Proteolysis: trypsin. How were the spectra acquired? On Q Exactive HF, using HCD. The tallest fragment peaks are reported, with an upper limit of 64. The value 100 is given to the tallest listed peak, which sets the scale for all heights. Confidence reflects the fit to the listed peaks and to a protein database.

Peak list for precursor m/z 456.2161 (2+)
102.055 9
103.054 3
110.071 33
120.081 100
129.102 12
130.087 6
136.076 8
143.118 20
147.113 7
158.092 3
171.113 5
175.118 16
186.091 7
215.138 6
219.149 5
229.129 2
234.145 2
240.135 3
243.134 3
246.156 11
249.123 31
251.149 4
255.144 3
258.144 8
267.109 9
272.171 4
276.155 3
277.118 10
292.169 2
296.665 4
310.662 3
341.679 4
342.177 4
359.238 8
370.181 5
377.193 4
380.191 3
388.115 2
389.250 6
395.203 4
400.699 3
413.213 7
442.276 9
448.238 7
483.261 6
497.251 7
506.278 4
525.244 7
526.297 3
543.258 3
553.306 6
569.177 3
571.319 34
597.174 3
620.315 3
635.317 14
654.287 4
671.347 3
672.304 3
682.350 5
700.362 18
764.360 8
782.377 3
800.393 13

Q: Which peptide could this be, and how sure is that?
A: FEEM(ox)IAR, near certain, 99%

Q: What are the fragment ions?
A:
| m/z | ion |
|---|---|
| 102.055 | immonium E |
| 120.081 | immonium F |
| 158.092 | y(1)-NH3 |
| 175.118 | y(1) |
| 229.129 | y(2)-NH3 |
| 246.156 | y(2) |
| 249.123 | a(2) |
| 277.118 | b(2) |
| 359.238 | y(3) |
| 442.276 | y(4)-CH4SO |
| 506.278 | y(4) |
| 571.319 | y(5)-CH4SO |
| 635.317 | y(5) |
| 700.362 | y(6)-CH4SO |
| 764.360 | y(6) |